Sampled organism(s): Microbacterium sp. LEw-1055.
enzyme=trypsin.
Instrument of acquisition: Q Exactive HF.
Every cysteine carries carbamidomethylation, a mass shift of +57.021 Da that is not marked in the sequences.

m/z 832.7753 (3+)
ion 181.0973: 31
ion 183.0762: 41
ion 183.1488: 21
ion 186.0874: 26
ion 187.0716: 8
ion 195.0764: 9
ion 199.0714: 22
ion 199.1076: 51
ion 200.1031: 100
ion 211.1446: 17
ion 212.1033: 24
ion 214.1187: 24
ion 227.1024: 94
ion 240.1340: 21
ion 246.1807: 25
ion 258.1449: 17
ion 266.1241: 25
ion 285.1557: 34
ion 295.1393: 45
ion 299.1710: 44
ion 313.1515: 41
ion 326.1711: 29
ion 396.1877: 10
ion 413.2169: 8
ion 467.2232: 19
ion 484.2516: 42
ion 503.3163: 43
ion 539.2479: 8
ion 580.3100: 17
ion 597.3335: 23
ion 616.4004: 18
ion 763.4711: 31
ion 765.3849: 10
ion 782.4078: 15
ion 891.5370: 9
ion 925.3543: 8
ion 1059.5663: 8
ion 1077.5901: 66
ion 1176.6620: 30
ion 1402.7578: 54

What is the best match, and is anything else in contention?
AQVNAIANPTNPEVGEQFLGTVVK (prob. 99%)

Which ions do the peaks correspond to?
246.1807	y2
503.3163	y5
616.4004	y6
763.4711	y7
891.5370	y8
1077.5901	y10
1176.6620	y11
1402.7578	y13
200.1031	b2
299.1710	b3
413.2169	b4
484.2516	b5
597.3335	b6
782.4078	b8
183.0762	b2-NH3
396.1877	b4-NH3
467.2232	b5-NH3
580.3100	b6-NH3
765.3849	b8-NH3
181.0973	int(PT-H2O)
186.0874	int(NA)
187.0716	int(GE)
199.1076	int(PT)
212.1033	int(NP)
214.1187	int(VN)
227.1024	int(PE)
240.1340	int(GTV-H2O)
258.1449	int(GTV)
285.1557	int(VNA)
295.1393	int(NPT-H2O)
313.1515	int(NPT)
326.1711	int(PEV)
539.2479	int(PTNPE)

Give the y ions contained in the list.
y2, y5, y6, y7, y8, y10, y11 and y13.